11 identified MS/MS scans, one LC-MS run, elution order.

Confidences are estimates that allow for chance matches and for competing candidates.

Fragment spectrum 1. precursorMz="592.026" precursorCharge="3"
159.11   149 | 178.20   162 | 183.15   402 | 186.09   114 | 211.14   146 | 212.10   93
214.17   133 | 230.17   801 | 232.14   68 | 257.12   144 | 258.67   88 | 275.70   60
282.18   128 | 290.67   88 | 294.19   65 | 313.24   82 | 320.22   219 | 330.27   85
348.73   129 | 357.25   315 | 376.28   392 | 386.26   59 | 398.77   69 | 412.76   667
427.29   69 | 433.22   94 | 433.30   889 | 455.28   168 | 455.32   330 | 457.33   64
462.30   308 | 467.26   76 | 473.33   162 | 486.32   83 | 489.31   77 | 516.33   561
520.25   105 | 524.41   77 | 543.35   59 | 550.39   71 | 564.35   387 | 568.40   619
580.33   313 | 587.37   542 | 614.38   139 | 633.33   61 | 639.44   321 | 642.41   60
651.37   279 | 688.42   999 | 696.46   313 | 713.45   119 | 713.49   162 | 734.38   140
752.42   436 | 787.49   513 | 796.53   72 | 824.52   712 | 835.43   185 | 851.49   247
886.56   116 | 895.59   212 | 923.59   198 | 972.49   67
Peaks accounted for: y1 +K[+229.1629] 376.28, y2 +G 433.30, y3 +M[+15.9949] 580.33, y3^2 290.67, y4 +A 651.37, y5 +T 752.42, y6 +V 851.49, b2 +K[+229.1629]P 455.32, b3 +I 568.40, b4 +A 639.44, b4^2 320.22, b5 +G 696.46, b5^2 348.73, b6 +Q 824.52, b6^2 412.76, b7 +V 923.59, b7^2 462.30, y3-CH4SO 516.33, y3-CH4SO^2 258.67, y4-CH4SO 587.37, y5-CH4SO 688.42, y6-CH4SO 787.49, y7-CH4SO 886.56, b3-H2O 550.39, b3-H2O^2 275.70, a1 330.27, a6 796.53, a7 895.59, internal PI-CO 183.15, internal GQ 186.09, internal PI 211.14, internal AGQ 257.12, internal PIA 282.18, internal PIAGQ 467.26, tag ion 230.17
Interpretation: K[+229.1629]PIAGQVVTAM[+15.9949]GK[+229.1629]
Estimated probability: 98%
PTMs: a TMT 6/10/11-plex tag on K1, oxidation on M11 and a TMT 6/10/11-plex tag on K13
Matched intensity: 77%
Bond coverage: 11 of 12
From protein: Paxillin (Pxn, Q8VI36)
Measured neutral mass: 1773.056 Da
Order taken from the database: K1-P2

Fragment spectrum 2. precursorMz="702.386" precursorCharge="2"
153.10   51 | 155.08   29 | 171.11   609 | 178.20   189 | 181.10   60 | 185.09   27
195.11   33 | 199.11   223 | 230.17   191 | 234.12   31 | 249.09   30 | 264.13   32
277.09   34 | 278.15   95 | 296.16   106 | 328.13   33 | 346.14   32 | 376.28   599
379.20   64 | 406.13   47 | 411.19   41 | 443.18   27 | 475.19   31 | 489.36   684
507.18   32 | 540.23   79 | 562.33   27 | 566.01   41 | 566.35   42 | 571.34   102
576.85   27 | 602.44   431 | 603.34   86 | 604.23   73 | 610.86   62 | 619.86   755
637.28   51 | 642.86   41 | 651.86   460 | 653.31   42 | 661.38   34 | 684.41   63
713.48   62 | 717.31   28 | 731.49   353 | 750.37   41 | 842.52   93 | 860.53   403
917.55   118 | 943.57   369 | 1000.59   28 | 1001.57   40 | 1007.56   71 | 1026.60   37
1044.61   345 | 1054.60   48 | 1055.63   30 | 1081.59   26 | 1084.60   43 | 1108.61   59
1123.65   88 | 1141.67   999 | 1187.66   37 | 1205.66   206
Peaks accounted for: y1 +K[+229.1629] 376.28, y2 +L 489.36, y3 +I 602.44, y4 +E 731.49, y5 +E 860.53, y6 +M[+15.9949] 1007.56, y7 +T 1108.61, y8 +P 1205.66, y8^2 603.34, y9^2 +P 651.86, b2 +TP 199.11, b3 +P 296.16, y4-H2O 713.48, y5-H2O 842.52, y6-CH4SO 943.57, y7-CH4SO 1044.61, y8-CH4SO 1141.67, y8-H2O 1187.66, y8-CH4SO^2 571.34, y9-CH4SO^2 619.86, y9-H2O^2 642.86, b2-H2O 181.10, b3-H2O 278.15, b4-H2O 379.20, a2 171.11, internal PP 195.11, internal TM[+15.9949] 249.09, internal M[+15.9949]E 277.09, internal PTM[+15.9949]-H2O 328.13, internal PTM[+15.9949] 346.14, internal M[+15.9949]EE 406.13, internal PTM[+15.9949]E 475.19, internal TM[+15.9949]EE 507.18, internal PTM[+15.9949]EE 604.23, internal PTM[+15.9949]EEI 717.31, tag ion 230.17
Interpretation: TPPTM[+15.9949]EEILK[+229.1629]
Estimated probability: 99%
PTMs: oxidation on M5 and a TMT 6/10/11-plex tag on K10
Matched intensity: 85%
Bond coverage: 9 of 9
From protein: NADH dehydrogenase [ubiquinone] 1 alpha subcomplex assembly factor 2 (Ndufaf2, Q59J78)
Measured neutral mass: 1402.757 Da
Order taken from the database: none

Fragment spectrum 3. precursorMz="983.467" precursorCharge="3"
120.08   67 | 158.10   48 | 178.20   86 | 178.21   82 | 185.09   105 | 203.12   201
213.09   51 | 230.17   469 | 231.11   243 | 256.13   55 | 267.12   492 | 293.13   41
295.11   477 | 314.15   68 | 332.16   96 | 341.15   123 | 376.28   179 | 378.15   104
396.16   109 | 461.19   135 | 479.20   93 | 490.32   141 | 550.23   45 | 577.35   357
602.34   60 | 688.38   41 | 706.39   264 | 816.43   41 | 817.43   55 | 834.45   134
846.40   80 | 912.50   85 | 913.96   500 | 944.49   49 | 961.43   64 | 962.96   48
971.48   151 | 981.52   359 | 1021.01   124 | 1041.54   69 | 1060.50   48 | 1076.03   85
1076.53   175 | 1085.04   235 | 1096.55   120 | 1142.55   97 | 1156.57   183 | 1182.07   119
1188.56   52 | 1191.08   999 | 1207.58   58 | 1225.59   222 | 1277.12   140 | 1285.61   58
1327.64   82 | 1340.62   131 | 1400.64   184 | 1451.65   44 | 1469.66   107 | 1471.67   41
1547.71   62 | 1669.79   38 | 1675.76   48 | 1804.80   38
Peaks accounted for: y1 +K[+229.1629] 376.28, y2 +N 490.32, y3 +S 577.35, y4 +E 706.39, y5 +Q 834.45, y6 +F 981.52, y7 +D 1096.55, y8 +E 1225.59, y9 +D 1340.62, y10 +E 1469.66, y11^2 +K[+229.1629] 913.96, y12^2 +D 971.48, y13^2 +V 1021.01, y14^2 +Q 1085.04, y15^2 +D 1142.55, y16^2 +P 1191.08, y18^2 +TA 1277.12, y19^2 +T 1327.64, b2 +M[+15.9949]F 295.11, b3 +T 396.16, y4-H2O 688.38, y5-H2O 816.43, y5-NH3 817.43, y8-H2O 1207.58, y10-H2O 1451.65, y12-NH3^2 962.96, y14-H2O^2 1076.03, y14-NH3^2 1076.53, y16-H2O^2 1182.07, b2-CH4SO 231.11, b3-CH4SO 332.16, b3-H2O 378.15, b4-H2O 479.20, b5-H2O 550.23, a2 267.12, internal PD-CO 185.09, internal PD 213.09, internal PDQ 341.15, internal DK[+229.1629]E 602.34, internal PDQVDK[+229.1629] 912.50, imm. F 120.08, tag ion 230.17
Interpretation: M[+15.9949]FTTAPDQVDK[+229.1629]EDEDFQESNK[+229.1629]
Estimated probability: 99%
PTMs: oxidation on M1, a TMT 6/10/11-plex tag on K11 and a TMT 6/10/11-plex tag on K21
Matched intensity: 81%
Bond coverage: 18 of 20
From protein: Ceruloplasmin (Cp, Q61147)
Measured neutral mass: 2947.379 Da
Order taken from the database: M1-F2, T4-A5

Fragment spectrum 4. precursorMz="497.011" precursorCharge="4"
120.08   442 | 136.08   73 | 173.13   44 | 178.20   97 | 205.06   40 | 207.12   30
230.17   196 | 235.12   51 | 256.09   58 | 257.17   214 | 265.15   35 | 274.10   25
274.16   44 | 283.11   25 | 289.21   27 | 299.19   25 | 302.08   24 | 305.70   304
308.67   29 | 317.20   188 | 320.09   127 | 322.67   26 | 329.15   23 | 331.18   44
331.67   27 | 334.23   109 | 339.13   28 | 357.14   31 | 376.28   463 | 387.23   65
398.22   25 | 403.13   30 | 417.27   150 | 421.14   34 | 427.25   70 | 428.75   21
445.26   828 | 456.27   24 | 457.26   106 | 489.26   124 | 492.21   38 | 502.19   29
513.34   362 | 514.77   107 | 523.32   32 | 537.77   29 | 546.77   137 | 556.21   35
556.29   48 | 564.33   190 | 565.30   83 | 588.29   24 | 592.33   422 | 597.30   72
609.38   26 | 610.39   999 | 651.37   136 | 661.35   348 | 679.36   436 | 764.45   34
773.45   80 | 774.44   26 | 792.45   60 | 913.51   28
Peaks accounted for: y1 +K[+229.1629] 376.28, y2 +H 513.34, y2^2 257.17, y3 +P 610.39, y3^2 305.70, y4 +Y 773.45, y4^2 387.23, y6^2 +GM[+15.9949] 489.26, y7^2 +N[+0.9840] 546.77, y8^2 +T 597.30, b1 +[+229.1629]-S 317.20, b2 +Q 445.26, b3 +F 592.33, b4 +S 679.36, b5 +L 792.45, y6-CH4SO 913.51, y6-CH4SO^2 457.26, y7-CH4SO^2 514.77, y8-CH4SO^2 565.30, y8-H2O^2 588.29, b2-H2O 427.25, b4-H2O 661.35, a1 289.21, a2 417.27, a3 564.33, a4 651.37, a5 764.45, internal GM[+15.9949] 205.06, internal PH-CO 207.12, internal PH 235.12, internal TN[+0.9840]G-H2O 256.09, internal TN[+0.9840]G 274.10, internal N[+0.9840]GM[+15.9949] 320.09, internal TN[+0.9840]GM[+15.9949] 421.14, imm. F 120.08, imm. Y 136.08, tag ion 230.17
Interpretation: [+229.1629]-SQFSLTN[+0.9840]GM[+15.9949]YPHK[+229.1629]
Estimated probability: 90%
PTMs: a TMT 6/10/11-plex tag on the N-terminus, deamidation on N7, oxidation on M9 and a TMT 6/10/11-plex tag on K13
Matched intensity: 88%
Bond coverage: 11 of 12
From protein: Large ribosomal subunit protein eL6 (Rpl6, P47911)
Measured neutral mass: 1984.015 Da
Order taken from the database: G8-M9

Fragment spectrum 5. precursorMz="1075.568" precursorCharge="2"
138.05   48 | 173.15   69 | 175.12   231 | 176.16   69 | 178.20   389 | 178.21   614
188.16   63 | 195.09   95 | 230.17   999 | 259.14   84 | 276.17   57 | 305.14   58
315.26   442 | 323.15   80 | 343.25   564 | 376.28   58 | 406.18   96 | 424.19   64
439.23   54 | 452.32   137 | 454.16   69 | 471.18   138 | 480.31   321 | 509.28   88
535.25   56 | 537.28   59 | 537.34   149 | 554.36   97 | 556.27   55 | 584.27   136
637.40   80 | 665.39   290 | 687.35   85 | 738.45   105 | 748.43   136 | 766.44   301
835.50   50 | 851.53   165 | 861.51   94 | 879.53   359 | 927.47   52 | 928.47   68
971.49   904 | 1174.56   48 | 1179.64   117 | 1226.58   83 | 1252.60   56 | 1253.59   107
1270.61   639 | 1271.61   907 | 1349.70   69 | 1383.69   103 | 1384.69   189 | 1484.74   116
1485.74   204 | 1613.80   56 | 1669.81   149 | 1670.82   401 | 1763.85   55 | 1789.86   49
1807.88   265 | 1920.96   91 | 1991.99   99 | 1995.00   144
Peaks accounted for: y1 +R 175.12, y2 +T 276.17, y3 +Y 439.23, y5 +FT 687.35, y8 +GNI 971.49, y11 +PSD 1270.61, y12 +I 1383.69, y13 +T 1484.74, y15 +GQ 1669.81, b1 +[+229.1629]-I 343.25, b2 +H 480.31, b3 +G 537.34, b4 +Q 665.39, b5 +T 766.44, b6 +I 879.53, b11 1349.70, y2-NH3 259.14, y9-NH3^2 535.25, y11-H2O 1252.60, y11-NH3 1253.59, y16-NH3 1789.86, b5-H2O 748.43, b6-H2O 861.51, a1 315.26, a2 452.32, a4 637.40, a5 738.45, a6 851.53, internal HG 195.09, internal HGQ 323.15, internal HGQT 424.19, internal PSDGN 471.18, internal PSDGNI 584.27, tag ion 230.17, y11 iso1 1271.61, y12 iso1 1384.69, y13 iso1 1485.74, y15 iso1 1670.82
Interpretation: [+229.1629]-IHGQTIPSDGNIFTYTR picked at isotope +1
Estimated probability: 99%
PTMs: a TMT 6/10/11-plex tag on the N-terminus
Matched intensity: 75%
Bond coverage: 12 of 16
From protein: Aldehyde dehydrogenase, cytosolic 1 (Aldh1a7, O35945)
Measured neutral mass: 2149.121 Da (M+1 peak)
Order taken from the database: P7-D9, G10-N11, F13-T14

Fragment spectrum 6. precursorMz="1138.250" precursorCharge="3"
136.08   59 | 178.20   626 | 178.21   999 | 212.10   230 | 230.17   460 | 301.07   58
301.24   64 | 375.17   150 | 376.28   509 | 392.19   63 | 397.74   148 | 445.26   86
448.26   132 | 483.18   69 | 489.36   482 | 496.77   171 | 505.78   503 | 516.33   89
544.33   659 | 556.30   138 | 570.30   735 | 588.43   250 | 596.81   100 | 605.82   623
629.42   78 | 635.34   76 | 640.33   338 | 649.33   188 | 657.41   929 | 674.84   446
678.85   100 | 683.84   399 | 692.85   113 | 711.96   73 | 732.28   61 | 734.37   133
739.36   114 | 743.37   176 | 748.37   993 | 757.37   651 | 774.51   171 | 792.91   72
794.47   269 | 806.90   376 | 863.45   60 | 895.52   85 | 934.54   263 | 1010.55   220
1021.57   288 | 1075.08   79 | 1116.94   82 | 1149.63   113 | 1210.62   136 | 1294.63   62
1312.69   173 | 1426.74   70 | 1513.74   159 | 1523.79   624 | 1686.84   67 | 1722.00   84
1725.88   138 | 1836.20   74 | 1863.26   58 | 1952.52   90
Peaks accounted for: y1 +K[+229.1629] 376.28, y2 +L 489.36, y3 +V 588.43, y4 +W 774.51, y5 +C[+57.0215] 934.54, y6 +S 1021.57, y7 +Q 1149.63, y8 +Y 1312.69, y9 +N 1426.74, y10 +P 1523.79, y11 +Y 1686.84, b3 +[+229.1629]-GSA 445.26, b4 +V 544.33, b5 +I 657.41, b6 +H 794.47, b6^2 397.74, b7 +T 895.52, b7^2 448.26, b8 +D 1010.55, b8^2 505.78, b9^2 +E 570.30, b10 +A 1210.62, b10^2 605.82, b11^2 +S 649.33, b12^2 +S 692.85, b13 +E 1513.74, b13^2 757.37, b14^2 +V 806.90, b15 +L 1725.88, b15^2 863.45, b8-H2O^2 496.77, b10-H2O^2 596.81, b11-H2O^2 640.33, b12-H2O^2 683.84, b13-H2O^2 748.37, a4 516.33, a5 629.42, internal PN 212.10, internal YPN 375.17, internal HTDE 483.18, imm. Y 136.08, tag ion 230.17
Interpretation: [+229.1629]-GSAVIHTDEASSEVLYPNYQSC[+57.0215]WVLK[+229.1629] picked at isotope +1
Estimated probability: 99%
PTMs: a TMT 6/10/11-plex tag on the N-terminus, carbamidomethylation on C22 and a TMT 6/10/11-plex tag on K26
Matched intensity: 77%
Bond coverage: 23 of 25
From protein: Lysophosphatidic acid phosphatase type 6 (Acp6, Q8BP40)
Measured neutral mass: 3411.728 Da (M+1 peak)
Order taken from the database: G1-A3

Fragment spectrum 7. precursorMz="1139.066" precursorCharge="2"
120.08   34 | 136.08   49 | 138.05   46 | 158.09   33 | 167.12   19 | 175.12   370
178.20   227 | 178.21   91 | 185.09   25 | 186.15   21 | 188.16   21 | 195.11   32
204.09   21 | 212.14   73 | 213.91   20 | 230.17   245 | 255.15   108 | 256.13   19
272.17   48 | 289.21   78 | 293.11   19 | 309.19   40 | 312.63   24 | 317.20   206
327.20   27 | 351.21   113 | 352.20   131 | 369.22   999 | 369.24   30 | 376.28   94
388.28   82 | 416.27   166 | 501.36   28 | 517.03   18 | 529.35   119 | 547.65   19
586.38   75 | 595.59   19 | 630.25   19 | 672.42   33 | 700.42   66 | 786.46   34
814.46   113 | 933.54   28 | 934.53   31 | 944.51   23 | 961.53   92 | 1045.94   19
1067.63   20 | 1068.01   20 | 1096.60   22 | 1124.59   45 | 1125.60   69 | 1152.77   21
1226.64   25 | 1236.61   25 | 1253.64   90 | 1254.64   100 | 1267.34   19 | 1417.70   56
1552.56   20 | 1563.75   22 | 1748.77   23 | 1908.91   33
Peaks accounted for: y1 +R 175.12, y2 +P 272.17, y3 +P 369.22, b1 +[+229.1629]-S 317.20, b2 +V 416.27, b3 +L 529.35, b4 +G 586.38, b5 +N 700.42, b6 +N 814.46, b7 +F 961.53, b8 +Y 1124.59, b9 +E 1253.64, y1-NH3 158.09, y2-NH3 255.15, y3-H2O 351.21, y3-NH3 352.20, b7-NH3 944.51, b9-NH3 1236.61, a1 289.21, a2 388.28, a3 501.36, a5 672.42, a6 786.46, a7 933.54, a8 1096.60, internal PP-CO 167.12, internal PP 195.11, internal YE 293.11, imm. F 120.08, imm. Y 136.08, tag ion 230.17, a7 iso1 934.53, b8 iso1 1125.60, b9 iso1 1254.64
Interpretation: [+229.1629]-SVLGNNFYEYYVNDPPR picked at isotope +1
Estimated probability: 98%
PTMs: a TMT 6/10/11-plex tag on the N-terminus
Matched intensity: 77%
Bond coverage: 12 of 16
From protein: GTP cyclohydrolase 1 feedback regulatory protein (Gchfr, P99025)
Measured neutral mass: 2276.117 Da (M+1 peak)
Order taken from the database: Y10-D14

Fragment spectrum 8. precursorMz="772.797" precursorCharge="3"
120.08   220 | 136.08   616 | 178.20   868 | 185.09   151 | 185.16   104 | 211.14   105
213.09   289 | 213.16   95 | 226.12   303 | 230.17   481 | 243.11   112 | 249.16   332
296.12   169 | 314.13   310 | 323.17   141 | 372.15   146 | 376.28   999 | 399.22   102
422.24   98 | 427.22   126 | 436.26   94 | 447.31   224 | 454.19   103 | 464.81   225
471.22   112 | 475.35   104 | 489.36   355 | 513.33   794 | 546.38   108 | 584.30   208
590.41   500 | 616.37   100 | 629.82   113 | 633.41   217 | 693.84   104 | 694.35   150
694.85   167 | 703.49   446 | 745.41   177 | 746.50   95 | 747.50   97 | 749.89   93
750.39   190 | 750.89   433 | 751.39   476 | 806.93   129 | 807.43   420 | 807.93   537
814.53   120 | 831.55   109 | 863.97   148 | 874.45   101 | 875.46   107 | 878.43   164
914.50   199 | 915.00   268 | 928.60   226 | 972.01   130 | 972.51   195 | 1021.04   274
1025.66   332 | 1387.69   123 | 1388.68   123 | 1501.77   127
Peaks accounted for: y1 +K[+229.1629] 376.28, y2 +I 489.36, y3 +T 590.41, y4 +L 703.49, y5 +Q 831.55, y6 +P 928.60, y6^2 464.81, y7 +P 1025.66, y7^2 513.33, b2 +LV 213.16, b5 +NQE 584.30, y5-NH3 814.53, a2 185.16, internal PPQ 323.17, internal NQE 372.15, internal VLAD 399.22, internal VPPQ 422.24, internal PPQL 436.26, internal VNQE 471.22, tag ion 230.17
Interpretation: LVNQEVLADPLVPPQLTIK[+229.1629]
Estimated probability: 99%
PTMs: a TMT 6/10/11-plex tag on K19
Matched intensity: 37%
Bond coverage: 9 of 18
From protein: NADH-ubiquinone oxidoreductase 75 kDa subunit, mitochondrial (Ndufs1, Q91VD9)
Measured neutral mass: 2315.369 Da
Order taken from the database: L1-V2, N3-E5, V6-V12

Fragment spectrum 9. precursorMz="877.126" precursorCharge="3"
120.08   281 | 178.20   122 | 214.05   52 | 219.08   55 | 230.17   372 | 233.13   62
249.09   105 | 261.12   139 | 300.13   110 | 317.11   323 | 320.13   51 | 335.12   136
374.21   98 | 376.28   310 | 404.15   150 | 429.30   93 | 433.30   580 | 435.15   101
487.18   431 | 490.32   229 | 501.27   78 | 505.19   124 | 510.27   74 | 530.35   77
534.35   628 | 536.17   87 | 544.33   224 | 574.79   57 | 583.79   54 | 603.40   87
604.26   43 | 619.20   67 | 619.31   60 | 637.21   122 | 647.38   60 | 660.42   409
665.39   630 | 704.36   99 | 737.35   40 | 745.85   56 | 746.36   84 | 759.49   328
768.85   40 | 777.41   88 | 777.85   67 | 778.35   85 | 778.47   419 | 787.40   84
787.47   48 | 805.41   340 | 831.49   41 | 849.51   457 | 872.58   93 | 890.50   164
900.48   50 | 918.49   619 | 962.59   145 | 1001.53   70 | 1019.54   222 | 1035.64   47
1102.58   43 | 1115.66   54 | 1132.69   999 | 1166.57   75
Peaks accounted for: y1 +K[+229.1629] 376.28, y2 +G 433.30, y3 +T 534.35, y4 +M 665.39, y5 +L 778.47, y6 +A 849.51, y7 +L 962.59, b2 +K[+229.1629]A 429.30, b3 +D 544.33, b4 +C[+57.0215] 704.36, b5 +T 805.41, b6 +I 918.49, b7 +T 1019.54, b7^2 510.27, b8 +M[+15.9949] 1166.57, b8^2 583.79, b9^2 +A 619.31, b12^2 +DSD 777.85, y4-H2O 647.38, y6-H2O 831.49, b5-H2O 787.40, b6-H2O 900.48, b7-H2O 1001.53, b7-H2O^2 501.27, b8-CH4SO 1102.58, b8-H2O^2 574.79, b12-H2O^2 768.85, a5 777.41, a6 890.50, internal M[+15.9949]A 219.08, internal TM[+15.9949] 249.09, internal TM[+15.9949]A 320.13, internal TM[+15.9949]AD 435.15, tag ion 230.17, b12^2 iso1 778.35
Interpretation: K[+229.1629]ADC[+57.0215]TITM[+15.9949]ADSDLLALMTGK[+229.1629]
Estimated probability: 95%
PTMs: a TMT 6/10/11-plex tag on K1, carbamidomethylation on C4, oxidation on M8 and a TMT 6/10/11-plex tag on K20
Matched intensity: 58%
Bond coverage: 16 of 19
From protein: Sterol carrier protein 2 (Scp2, P32020)
Measured neutral mass: 2628.356 Da
Order taken from the database: K1-A2, D10-D12

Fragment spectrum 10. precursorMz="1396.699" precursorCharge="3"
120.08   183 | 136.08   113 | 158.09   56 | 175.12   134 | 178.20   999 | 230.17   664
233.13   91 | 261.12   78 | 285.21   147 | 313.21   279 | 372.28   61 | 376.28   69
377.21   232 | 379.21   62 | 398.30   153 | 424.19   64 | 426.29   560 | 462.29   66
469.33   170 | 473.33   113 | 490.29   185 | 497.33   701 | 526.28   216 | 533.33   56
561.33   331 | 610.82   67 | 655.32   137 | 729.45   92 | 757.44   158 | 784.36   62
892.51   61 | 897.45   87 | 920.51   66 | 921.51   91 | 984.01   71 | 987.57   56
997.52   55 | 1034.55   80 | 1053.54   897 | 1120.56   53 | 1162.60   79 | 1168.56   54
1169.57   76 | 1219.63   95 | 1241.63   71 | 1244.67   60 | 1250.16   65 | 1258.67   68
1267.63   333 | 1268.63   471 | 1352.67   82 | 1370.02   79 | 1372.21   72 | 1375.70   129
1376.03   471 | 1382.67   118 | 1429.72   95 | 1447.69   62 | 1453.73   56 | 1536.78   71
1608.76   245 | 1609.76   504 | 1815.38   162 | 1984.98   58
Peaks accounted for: y1 +R 175.12, y3 +GF 379.21, y4 +F 526.28, y5 +E 655.32, y6 +E 784.36, y7 +L 897.45, y9 +GV 1053.54, y10 +D 1168.56, y11 +V 1267.63, y14 +PED 1608.76, b1 +[+229.1629]-M[+15.9949] 377.21, b2 +L 490.29, b3 +A 561.33, y1-NH3 158.09, b2-CH4SO 426.29, b3-CH4SO 497.33, b5-CH4SO 757.44, b6-CH4SO 920.51, b7-CH4SO 1034.55, b8-CH4SO 1162.60, b9-CH4SO 1219.63, a2 462.29, a3 533.33, internal PYY 424.19, imm. F 120.08, imm. Y 136.08, tag ion 230.17, b6-CH4SO iso1 921.51, y10 iso1 1169.57, y11 iso1 1268.63, y14 iso1 1609.76
Interpretation: [+229.1629]-M[+15.9949]LAPYYNQGYFLIEEGSK[+229.1629]PEDVDGVLEEFGFR picked at isotope +1
Estimated probability: 85%
PTMs: a TMT 6/10/11-plex tag on the N-terminus, oxidation on M1 and a TMT 6/10/11-plex tag on K18
Matched intensity: 62%
Bond coverage: 13 of 31
From protein: Peroxisomal bifunctional enzyme (Ehhadh, Q9DBM2)
Measured neutral mass: 4187.075 Da (M+1 peak)
Order taken from the database: P4-K18, P19-D21, G24-V25, G30-F31

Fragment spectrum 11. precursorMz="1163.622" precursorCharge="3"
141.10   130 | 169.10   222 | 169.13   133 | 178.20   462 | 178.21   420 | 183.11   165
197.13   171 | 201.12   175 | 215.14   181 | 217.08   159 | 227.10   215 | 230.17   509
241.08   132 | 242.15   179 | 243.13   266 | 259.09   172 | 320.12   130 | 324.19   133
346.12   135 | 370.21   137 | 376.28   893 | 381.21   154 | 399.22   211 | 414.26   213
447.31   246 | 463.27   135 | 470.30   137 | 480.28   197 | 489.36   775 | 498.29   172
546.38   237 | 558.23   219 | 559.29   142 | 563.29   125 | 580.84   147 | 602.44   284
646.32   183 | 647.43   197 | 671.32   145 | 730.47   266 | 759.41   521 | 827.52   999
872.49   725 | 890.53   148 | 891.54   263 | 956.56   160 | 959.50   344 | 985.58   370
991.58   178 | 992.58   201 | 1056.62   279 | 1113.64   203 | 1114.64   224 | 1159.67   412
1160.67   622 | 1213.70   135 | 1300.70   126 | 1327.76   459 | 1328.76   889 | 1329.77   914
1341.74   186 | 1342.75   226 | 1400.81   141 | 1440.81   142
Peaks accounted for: y1 +K[+229.1629] 376.28, y2 +A 447.31, y3 +V 546.38, y5 +PS 730.47, y6 +P 827.52, y6^2 414.26, y7 +E 956.56, b3 +[+229.1629]-EAE 559.29, b4 +S 646.32, b5 +L 759.41, b6 +L 872.49, b7 +L 985.58, b8 +A 1056.62, b9 +G 1113.64, b11 +VE 1341.74, b12 +V 1440.81, internal LAG 242.15, internal PPSV 381.21, tag ion 230.17, b9 iso1 1114.64, b11 iso1 1342.75
Interpretation: [+229.1629]-EAESLLLAGVEVPEPVFFC[+57.0215]TIEPPSVAK[+229.1629] picked at isotope +2
Estimated probability: 90%
PTMs: a TMT 6/10/11-plex tag on the N-terminus, carbamidomethylation on C19 and a TMT 6/10/11-plex tag on K28
Matched intensity: 39%
Bond coverage: 15 of 27
From protein: Ribosome-releasing factor 2, mitochondrial (Gfm2, Q8R2Q4)
Measured neutral mass: 3487.844 Da (M+2 peak)
Order taken from the database: E1-E3, V10-E11, P13-I21, P24-S25

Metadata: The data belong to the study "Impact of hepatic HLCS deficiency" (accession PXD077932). Organism: Mus musculus. The sample: run type: fraction series; material: liver; genotype: Hlcs floxed; time: 24 h fasted; tmt mix: eGFP-injected control and iCre-injected Hlcs liver knockout; fraction: 5. The proteins underwent trypsin digestion. Measured on Orbitrap Fusion Lumos (HCD).